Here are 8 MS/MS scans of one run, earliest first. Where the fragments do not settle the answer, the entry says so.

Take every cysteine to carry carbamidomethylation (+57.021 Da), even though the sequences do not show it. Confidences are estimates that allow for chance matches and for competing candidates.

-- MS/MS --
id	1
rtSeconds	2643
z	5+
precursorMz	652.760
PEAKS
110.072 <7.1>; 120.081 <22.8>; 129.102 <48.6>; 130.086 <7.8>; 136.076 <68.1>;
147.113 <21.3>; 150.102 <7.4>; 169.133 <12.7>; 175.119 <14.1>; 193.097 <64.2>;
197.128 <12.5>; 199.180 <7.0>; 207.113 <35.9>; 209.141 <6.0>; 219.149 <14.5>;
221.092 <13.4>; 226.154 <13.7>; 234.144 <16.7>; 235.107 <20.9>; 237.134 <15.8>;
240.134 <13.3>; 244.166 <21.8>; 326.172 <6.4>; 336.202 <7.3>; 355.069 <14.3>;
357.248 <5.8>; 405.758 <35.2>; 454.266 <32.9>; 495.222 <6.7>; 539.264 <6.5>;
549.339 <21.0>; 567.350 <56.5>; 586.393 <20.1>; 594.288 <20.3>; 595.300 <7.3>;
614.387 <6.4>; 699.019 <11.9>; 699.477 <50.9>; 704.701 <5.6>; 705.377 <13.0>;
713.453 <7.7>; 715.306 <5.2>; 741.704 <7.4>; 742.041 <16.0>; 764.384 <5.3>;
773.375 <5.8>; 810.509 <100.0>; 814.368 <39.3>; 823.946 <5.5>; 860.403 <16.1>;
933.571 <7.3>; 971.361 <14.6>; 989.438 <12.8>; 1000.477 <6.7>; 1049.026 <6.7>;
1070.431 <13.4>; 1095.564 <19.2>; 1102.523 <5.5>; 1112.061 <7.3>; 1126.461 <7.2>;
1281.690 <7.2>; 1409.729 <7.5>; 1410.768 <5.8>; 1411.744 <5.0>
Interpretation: GYEEVHVPALKPKPFGSEEQLLPVEKLPK at M+1
Conf.: 0.90
Protein: U5 small nuclear ribonucleoprotein 200 kDa helicase (SNRNP200, O75643)
Residues the ladder does not order: G1-Y2, E3-H6, P8-L10, K11-E19, E25-K26
Peak identities:
m/z 110.072: immonium H
m/z 120.081: immonium F
m/z 129.102: y1-18
m/z 130.086: y1-17
m/z 136.076: immonium Y
m/z 147.113: y1
m/z 169.133: internal VP-28
m/z 193.097: a2
m/z 197.128: internal VP
m/z 209.141: internal VH-28
m/z 221.092: b2
m/z 226.154: y2-18
m/z 237.134: internal VH
m/z 244.166: y2
m/z 326.172: internal PVE
m/z 336.202: internal VHV
m/z 357.248: y3
m/z 405.758: y7^2+
m/z 454.266: internal PVEK
m/z 495.222: internal EEVH
m/z 539.264: b10-18^2+
m/z 567.350: internal PVEKL
m/z 614.387: y5
m/z 699.019: b19^3+
m/z 713.453: y6
m/z 715.306: b6
m/z 741.704: b20^3+
m/z 742.041: b20^3+ isotope
m/z 810.509: y7
m/z 814.368: b7
m/z 1095.564: b10
m/z 1112.061: b20^2+

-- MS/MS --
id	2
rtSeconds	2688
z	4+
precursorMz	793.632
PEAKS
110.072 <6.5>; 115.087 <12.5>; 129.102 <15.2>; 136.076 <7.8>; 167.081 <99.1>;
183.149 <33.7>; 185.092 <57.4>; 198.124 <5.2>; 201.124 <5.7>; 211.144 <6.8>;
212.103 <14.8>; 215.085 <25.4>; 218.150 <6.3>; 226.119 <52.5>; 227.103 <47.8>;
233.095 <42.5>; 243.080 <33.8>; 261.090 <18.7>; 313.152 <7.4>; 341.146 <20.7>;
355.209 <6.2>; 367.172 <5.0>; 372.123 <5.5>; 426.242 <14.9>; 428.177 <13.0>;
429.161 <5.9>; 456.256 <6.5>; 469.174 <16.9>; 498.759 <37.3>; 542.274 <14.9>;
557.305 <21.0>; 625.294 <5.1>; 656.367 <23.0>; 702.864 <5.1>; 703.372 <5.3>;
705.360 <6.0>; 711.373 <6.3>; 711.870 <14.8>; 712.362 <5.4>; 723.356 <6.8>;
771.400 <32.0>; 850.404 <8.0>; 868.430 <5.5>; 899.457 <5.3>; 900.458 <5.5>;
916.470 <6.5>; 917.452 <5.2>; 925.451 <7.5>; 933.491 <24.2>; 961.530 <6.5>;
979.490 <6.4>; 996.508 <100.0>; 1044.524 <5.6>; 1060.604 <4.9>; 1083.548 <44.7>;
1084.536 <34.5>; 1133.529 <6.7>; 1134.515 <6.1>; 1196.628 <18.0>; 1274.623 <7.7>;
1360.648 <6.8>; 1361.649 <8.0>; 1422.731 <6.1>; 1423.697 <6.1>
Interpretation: EMEPLGWIHTQPNESPQ[Deamidated]LSPQDVTTHAK
Conf.: 0.60
Not ruled out: EMEPLGWIHTQPN[Deamidated]ESPQLSPQDVTTHAK, probability 0.30
Protein: Pre-mRNA-processing-splicing factor 8 (PRPF8, Q6P2Q9)
Peak identities (first sequence):
m/z 110.072: immonium H
m/z 129.102: y1-18
m/z 167.081: internal SP-18
m/z 183.149: internal PL-28
m/z 185.092: internal SP
m/z 198.124: internal QP-28
m/z 201.124: y2-17
m/z 211.144: internal PL
m/z 212.103: internal PN
m/z 218.150: y2
m/z 226.119: internal QP
m/z 227.103: internal EP
m/z 233.095: a2
m/z 243.080: b2-18
m/z 261.090: b2
m/z 313.152: internal SPQ
m/z 341.146: internal PNE
m/z 355.209: y3
m/z 367.172: internal HTQ
m/z 372.123: b3-18
m/z 428.177: internal PNES
m/z 456.256: y4
m/z 469.174: b4-18
m/z 498.759: y9^2+
m/z 542.274: y10^2+
m/z 557.305: y5
m/z 656.367: y6
m/z 702.864: y13-18^2+
m/z 703.372: y13-18^2+ isotope
m/z 711.870: y13^2+
m/z 771.400: y7
m/z 899.457: y8
m/z 900.458: y8 isotope
m/z 925.451: y17^2+
m/z 979.490: y9-17
m/z 996.508: y9
m/z 1083.548: y10
m/z 1196.628: y11
m/z 1422.731: y13

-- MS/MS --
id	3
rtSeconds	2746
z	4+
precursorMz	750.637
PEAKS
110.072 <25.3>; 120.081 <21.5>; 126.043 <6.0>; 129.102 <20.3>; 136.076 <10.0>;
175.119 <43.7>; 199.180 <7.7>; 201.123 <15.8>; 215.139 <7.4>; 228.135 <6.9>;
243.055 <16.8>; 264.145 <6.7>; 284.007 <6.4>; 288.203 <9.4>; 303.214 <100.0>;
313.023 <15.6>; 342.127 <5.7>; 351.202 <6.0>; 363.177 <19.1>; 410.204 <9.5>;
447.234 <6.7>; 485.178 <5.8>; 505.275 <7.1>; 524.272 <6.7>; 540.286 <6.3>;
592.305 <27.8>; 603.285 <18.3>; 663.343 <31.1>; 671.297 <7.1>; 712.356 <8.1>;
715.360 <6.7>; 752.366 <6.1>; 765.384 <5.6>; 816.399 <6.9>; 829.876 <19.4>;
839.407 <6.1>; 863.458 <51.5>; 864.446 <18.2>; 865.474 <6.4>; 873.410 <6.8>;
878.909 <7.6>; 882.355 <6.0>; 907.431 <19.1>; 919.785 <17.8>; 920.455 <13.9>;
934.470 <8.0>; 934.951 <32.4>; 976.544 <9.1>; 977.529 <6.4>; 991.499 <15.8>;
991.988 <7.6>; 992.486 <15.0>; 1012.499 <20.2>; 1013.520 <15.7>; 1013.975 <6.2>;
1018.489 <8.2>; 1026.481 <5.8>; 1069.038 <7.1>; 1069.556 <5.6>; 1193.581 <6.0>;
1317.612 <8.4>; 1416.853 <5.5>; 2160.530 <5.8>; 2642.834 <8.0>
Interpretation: [Acetyl]-LPGHAGSINEVAFHPDEPIIISASSDKR
Conf.: 0.90
Protein: U5 small nuclear ribonucleoprotein 40 kDa protein (SNRNP40, Q96DI7)
Residues the ladder does not order: L1-H4, A5-E10, V11-E17, P18-I19, I21-S22, S25-D26
Peak identities:
m/z 110.072: immonium H
m/z 120.081: immonium F
m/z 175.119: y1
m/z 201.123: internal SI
m/z 228.135: internal IN
m/z 303.214: y2
m/z 342.127: internal PDE
m/z 363.177: internal PGHA
m/z 447.234: b4
m/z 505.275: y4
m/z 592.305: y5
m/z 663.343: y6
m/z 863.458: y8
m/z 907.431: b17^2+
m/z 976.544: y9
m/z 1012.499: b19^2+
m/z 1018.489: b10
m/z 1069.038: b20^2+

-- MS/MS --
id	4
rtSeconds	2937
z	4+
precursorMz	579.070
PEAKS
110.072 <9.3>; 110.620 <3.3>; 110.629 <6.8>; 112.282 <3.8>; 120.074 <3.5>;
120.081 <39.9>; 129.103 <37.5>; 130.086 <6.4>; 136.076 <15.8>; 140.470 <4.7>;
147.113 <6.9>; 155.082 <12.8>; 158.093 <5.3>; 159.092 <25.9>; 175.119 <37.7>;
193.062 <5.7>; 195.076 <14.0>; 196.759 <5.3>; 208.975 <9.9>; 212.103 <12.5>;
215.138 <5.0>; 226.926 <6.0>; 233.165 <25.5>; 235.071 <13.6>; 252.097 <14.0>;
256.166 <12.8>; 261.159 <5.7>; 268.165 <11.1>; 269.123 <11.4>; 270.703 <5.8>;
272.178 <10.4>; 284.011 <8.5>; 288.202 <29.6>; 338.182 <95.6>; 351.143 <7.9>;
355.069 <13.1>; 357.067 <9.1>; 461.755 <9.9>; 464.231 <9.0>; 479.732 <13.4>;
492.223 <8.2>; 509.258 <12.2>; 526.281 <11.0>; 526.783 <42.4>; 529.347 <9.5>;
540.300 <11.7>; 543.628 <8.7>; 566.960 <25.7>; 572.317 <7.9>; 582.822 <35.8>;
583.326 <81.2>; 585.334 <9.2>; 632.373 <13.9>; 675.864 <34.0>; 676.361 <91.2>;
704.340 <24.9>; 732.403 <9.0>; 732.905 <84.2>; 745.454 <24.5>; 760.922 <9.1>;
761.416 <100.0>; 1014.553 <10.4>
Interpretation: LKN[Deamidated]PKNPGLWLESVRLEYR
Conf.: 0.45
Not ruled out: LKNPKN[Deamidated]PGLWLESVRLEYR, probability 0.40; another sequence or form, probability 0.15
Protein: Pre-mRNA-processing factor 6 (PRPF6, O94906)
Peak identities (first sequence):
m/z 136.076: immonium Y
m/z 158.093: y1-17
m/z 159.092: immonium W
m/z 175.119: y1
m/z 268.165: internal PGL
m/z 269.123: internal NPG
m/z 338.182: y2
m/z 461.755: y7^2+
m/z 526.281: y8^2+
m/z 582.822: y9^2+
m/z 675.864: y10^2+
m/z 732.403: y11^2+
m/z 760.922: y12^2+

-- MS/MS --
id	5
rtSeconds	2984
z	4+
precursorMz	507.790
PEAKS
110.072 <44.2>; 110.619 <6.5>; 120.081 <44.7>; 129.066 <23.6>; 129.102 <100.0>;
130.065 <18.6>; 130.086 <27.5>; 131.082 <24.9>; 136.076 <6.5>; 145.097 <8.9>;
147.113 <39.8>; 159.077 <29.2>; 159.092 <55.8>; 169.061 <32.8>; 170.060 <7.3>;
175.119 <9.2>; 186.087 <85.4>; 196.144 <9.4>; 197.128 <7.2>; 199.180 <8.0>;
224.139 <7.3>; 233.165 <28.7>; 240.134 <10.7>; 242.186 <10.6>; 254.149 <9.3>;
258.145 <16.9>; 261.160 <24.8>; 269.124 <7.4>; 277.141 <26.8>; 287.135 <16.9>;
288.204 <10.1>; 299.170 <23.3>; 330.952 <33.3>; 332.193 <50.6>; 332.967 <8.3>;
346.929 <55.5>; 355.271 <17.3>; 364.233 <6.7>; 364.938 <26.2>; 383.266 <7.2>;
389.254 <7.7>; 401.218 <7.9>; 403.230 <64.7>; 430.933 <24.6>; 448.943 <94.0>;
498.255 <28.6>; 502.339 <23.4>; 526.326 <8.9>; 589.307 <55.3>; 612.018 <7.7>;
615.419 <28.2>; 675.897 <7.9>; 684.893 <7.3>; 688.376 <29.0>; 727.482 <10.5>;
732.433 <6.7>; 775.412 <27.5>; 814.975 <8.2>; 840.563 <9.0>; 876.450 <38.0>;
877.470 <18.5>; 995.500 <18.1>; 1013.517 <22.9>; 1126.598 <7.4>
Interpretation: TGQLFLKIIHTSVWAGQK at M+1
Conf.: 0.90
Protein: Pre-mRNA-processing-splicing factor 8 (PRPF8, Q6P2Q9)
Residues the ladder does not order: T1-G2, L4-I8, G16-Q17
Peak identities:
m/z 110.072: immonium H
m/z 120.081: immonium F
m/z 129.066: internal AG
m/z 129.102: y1-18
m/z 130.086: y1-17
m/z 131.082: a2
m/z 147.113: y1
m/z 159.077: b2
m/z 159.092: immonium W
m/z 186.087: internal GQ
m/z 233.165: internal LF-28
m/z 242.186: internal LK
m/z 258.145: y2-17
m/z 261.160: internal LF
m/z 269.124: b3-18
m/z 287.135: b3
m/z 299.170: internal GQL
m/z 332.193: y3
m/z 355.271: internal LKI
m/z 364.233: internal IIH
m/z 389.254: internal FLK
m/z 403.230: y4
m/z 498.255: y9-18^2+
m/z 502.339: internal LFLK
m/z 589.307: y5
m/z 688.376: y6
m/z 732.433: y13-17^2+
m/z 775.412: y7
m/z 876.450: y8
m/z 995.500: y9-18
m/z 1013.517: y9
m/z 1126.598: y10

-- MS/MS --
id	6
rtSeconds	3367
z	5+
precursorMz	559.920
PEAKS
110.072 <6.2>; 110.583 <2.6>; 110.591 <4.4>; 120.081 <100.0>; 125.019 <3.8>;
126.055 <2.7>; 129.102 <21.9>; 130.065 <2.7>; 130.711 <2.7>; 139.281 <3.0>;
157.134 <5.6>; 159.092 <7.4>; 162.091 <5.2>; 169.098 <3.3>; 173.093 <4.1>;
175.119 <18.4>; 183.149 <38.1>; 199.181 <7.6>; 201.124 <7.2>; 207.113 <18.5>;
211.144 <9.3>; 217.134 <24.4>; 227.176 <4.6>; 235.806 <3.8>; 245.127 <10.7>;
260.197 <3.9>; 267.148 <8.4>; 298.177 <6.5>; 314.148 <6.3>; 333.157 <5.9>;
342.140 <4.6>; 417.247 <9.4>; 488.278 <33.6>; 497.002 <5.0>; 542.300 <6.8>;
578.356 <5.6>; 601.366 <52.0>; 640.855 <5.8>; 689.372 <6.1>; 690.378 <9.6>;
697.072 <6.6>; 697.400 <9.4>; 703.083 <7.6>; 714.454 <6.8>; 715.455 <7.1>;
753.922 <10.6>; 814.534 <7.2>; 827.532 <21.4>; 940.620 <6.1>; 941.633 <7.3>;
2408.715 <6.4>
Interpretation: FSPIPFPPLSYKHDTKLLILALER
Conf.: 0.90
Protein: Pre-mRNA-processing-splicing factor 8 (PRPF8, Q6P2Q9)
Residues the ladder does not order: F1-P5, P7-K16, L22-E23
Peak identities:
m/z 110.072: immonium H
m/z 120.081: immonium F
m/z 175.119: y1
m/z 183.149: internal PI-28
m/z 199.181: internal LL-28
m/z 201.124: internal LS
m/z 207.113: a2
m/z 211.144: internal PI
m/z 217.134: internal PF-28
m/z 227.176: internal LL
m/z 245.127: internal PF
m/z 298.177: internal SPI
m/z 314.148: b3-18
m/z 417.247: y3
m/z 488.278: y4
m/z 542.300: b5
m/z 601.366: y5
m/z 689.372: b6
m/z 703.083: y18^3+
m/z 714.454: y6
m/z 827.532: y7
m/z 940.620: y8

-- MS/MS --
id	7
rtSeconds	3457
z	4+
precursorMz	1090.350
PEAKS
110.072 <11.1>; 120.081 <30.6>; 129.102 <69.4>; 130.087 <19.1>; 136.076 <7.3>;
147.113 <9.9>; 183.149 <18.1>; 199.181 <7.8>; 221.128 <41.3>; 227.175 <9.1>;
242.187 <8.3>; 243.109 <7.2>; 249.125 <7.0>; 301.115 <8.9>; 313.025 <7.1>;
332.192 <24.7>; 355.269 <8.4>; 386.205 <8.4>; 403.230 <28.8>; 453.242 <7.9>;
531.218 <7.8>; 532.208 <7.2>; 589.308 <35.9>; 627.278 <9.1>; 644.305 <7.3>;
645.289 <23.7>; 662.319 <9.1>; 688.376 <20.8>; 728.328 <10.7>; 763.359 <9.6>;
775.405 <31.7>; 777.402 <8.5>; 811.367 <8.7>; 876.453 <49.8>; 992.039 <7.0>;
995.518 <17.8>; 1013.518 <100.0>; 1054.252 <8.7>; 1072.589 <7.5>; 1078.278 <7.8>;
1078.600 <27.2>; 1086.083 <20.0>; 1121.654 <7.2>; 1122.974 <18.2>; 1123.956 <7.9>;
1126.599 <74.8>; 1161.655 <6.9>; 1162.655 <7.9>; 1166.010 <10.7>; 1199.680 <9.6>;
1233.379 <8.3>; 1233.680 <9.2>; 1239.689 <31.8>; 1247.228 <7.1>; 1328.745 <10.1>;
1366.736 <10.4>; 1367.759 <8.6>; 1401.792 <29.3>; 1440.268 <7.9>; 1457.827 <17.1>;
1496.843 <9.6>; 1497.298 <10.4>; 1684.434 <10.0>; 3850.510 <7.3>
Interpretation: TFEGNLTTKPINGAIFIFNPRTGQLFLKIIHTSVWAGQK
Conf.: 0.90
Protein: Pre-mRNA-processing-splicing factor 8 (PRPF8, Q6P2Q9)
Residues the ladder does not order: T1-F2, E3-L6, T8-K9, P10-A14, I15-L27, G37-Q38
Peak identities:
m/z 110.072: immonium H
m/z 120.081: immonium F
m/z 129.102: y1-18
m/z 130.087: y1-17
m/z 147.113: y1
m/z 199.181: internal II-28
m/z 221.128: a2
m/z 227.175: internal II
m/z 242.187: internal LK
m/z 243.109: internal NGA
m/z 249.125: b2
m/z 301.115: internal EGN
m/z 332.192: y3
m/z 355.269: internal LKI
m/z 386.205: y4-17
m/z 403.230: y4
m/z 453.242: internal PINGA
m/z 531.218: b5-18
m/z 532.208: b5-17
m/z 589.308: y5
m/z 644.305: b6-18
m/z 645.289: b6-17
m/z 662.319: b6
m/z 688.376: y6
m/z 763.359: b7
m/z 775.405: y7
m/z 876.453: y8
m/z 995.518: y9-18
m/z 1013.518: y9
m/z 1078.278: b29^3+
m/z 1086.083: prec-17^4+
m/z 1122.974: y30^3+
m/z 1126.599: y10
m/z 1161.655: b31^3+
m/z 1239.689: y11
m/z 1367.759: y12
m/z 1457.827: y25^2+

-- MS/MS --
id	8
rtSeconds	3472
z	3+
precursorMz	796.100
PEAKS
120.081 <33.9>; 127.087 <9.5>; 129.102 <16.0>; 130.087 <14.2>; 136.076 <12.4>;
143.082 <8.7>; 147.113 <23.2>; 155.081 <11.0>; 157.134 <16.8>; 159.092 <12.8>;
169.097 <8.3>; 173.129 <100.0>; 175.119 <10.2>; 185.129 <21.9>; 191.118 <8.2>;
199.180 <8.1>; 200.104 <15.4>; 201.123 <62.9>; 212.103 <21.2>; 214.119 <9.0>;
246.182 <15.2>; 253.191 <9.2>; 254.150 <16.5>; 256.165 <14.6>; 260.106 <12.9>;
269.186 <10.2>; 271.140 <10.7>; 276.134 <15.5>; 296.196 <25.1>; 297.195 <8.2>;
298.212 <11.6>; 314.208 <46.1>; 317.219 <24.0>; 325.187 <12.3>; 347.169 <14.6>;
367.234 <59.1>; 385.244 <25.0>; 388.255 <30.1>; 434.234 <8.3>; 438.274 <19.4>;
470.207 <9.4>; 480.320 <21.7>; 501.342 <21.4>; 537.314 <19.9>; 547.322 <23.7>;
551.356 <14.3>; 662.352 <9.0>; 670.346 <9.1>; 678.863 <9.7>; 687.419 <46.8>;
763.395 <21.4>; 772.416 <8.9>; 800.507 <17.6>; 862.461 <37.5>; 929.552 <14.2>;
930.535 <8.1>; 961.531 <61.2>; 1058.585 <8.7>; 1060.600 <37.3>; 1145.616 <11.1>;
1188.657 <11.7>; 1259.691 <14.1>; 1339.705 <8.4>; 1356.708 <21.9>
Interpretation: SILALAFQANPNSEEIWLAAVK at M+1
Conf.: 0.90
Protein: Pre-mRNA-processing factor 6 (PRPF6, O94906)
Residues the ladder does not order: S1-I2, L5-N10, P11-N12
Peak identities:
m/z 120.081: immonium F
m/z 129.102: y1-18
m/z 130.087: y1-17
m/z 143.082: internal AA
m/z 147.113: y1
m/z 157.134: internal LA-28
m/z 159.092: immonium W
m/z 173.129: a2
m/z 185.129: internal LA
m/z 200.104: internal QA
m/z 201.123: b2
m/z 212.103: internal NP
m/z 246.182: y2
m/z 256.165: internal ALA
m/z 276.134: internal FQ
m/z 296.196: b3-18
m/z 298.212: internal ILA
m/z 314.208: b3
m/z 317.219: y3
m/z 347.169: internal AFQ
m/z 367.234: b4-18
m/z 385.244: b4
m/z 388.255: y4
m/z 480.320: b5-18
m/z 501.342: y5
m/z 551.356: b6-18
m/z 670.346: y12-17^2+
m/z 678.863: y12^2+
m/z 687.419: y6
m/z 800.507: y7
m/z 929.552: y8
m/z 1058.585: y9
m/z 1145.616: y10
m/z 1339.705: y12-17
m/z 1356.708: y12

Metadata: Sampled organism(s): Homo sapiens. The protease here was trypsin. How were the ions fragmented? By HCD.